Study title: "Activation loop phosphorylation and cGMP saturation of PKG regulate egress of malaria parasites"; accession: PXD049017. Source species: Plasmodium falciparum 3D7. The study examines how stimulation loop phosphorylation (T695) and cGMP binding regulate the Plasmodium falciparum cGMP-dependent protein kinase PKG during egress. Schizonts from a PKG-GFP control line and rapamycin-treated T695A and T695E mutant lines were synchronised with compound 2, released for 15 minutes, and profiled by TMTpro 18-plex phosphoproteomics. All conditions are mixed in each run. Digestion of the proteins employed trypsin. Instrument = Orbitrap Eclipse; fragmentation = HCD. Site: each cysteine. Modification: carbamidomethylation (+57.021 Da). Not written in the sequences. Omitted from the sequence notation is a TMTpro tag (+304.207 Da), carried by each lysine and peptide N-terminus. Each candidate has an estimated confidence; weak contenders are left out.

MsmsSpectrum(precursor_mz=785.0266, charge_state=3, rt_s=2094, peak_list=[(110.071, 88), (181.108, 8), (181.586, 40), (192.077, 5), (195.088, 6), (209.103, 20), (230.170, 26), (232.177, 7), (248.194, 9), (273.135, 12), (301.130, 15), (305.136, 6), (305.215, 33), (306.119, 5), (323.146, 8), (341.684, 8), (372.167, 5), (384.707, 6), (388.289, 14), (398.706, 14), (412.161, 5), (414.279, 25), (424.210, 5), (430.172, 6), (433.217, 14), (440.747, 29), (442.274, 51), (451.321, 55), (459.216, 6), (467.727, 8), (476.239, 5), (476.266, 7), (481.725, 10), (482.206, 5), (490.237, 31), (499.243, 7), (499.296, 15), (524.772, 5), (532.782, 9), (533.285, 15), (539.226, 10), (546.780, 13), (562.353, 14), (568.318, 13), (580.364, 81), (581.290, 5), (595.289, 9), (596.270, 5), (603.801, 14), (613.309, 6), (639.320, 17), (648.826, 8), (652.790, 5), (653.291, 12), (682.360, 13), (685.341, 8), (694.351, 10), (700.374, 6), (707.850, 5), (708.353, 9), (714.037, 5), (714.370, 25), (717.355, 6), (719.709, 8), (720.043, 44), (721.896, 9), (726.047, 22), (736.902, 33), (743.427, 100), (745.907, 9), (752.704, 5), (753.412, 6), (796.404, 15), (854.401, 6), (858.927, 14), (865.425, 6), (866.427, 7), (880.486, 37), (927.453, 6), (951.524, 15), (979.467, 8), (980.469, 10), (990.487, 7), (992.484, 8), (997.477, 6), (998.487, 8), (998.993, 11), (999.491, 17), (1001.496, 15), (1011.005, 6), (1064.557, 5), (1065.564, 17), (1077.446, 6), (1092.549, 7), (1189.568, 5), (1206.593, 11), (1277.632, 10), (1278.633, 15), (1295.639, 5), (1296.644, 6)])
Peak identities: 110.071 -> imm H, 181.108 -> int. AH-CO, 209.103 -> int. AH, 273.135 -> int. HY-CO, 301.130 -> int. HY, 305.215 -> cleaved tag, 323.146 -> int. NAH, 341.684 -> b4-H3PO4²⁺, 372.167 -> int. AHY, 398.706 -> b5-H3PO4²⁺, 412.161 -> int. HYE-H2O, 414.279 -> a1, 430.172 -> int. HYE, 440.747 -> y4²⁺, 442.274 -> b1, 451.321 -> y1, 476.266 -> y5²⁺, 482.206 -> b6-H3PO4²⁺, 499.296 -> b2, 524.772 -> y6-NH3²⁺, 533.285 -> y6²⁺, 539.226 -> b7-H3PO4²⁺, 562.353 -> y2-H2O, 568.318 -> b3-H3PO4, 580.364 -> y2, 652.790 -> b9-H3PO4²⁺, 682.360 -> b4-H3PO4, 743.427 -> y3, 796.404 -> b5-H3PO4, 880.486 -> y4, 951.524 -> y5, 1065.564 -> y6, 1077.446 -> b7-H3PO4
Shortlist:
- HGS(+79.97)NNS(+79.97)NINAHYEK: 99%
Chemical formula: C81[13C]14H149N25[15N]4O36P2
Calculated mass: 2352.0546 Da
Share of listed intensity explained: 51%
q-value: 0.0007
Species: Plasmodium falciparum
Neutral mass: 2352.058 Da
Order not fixed by the main ion series: S3-I8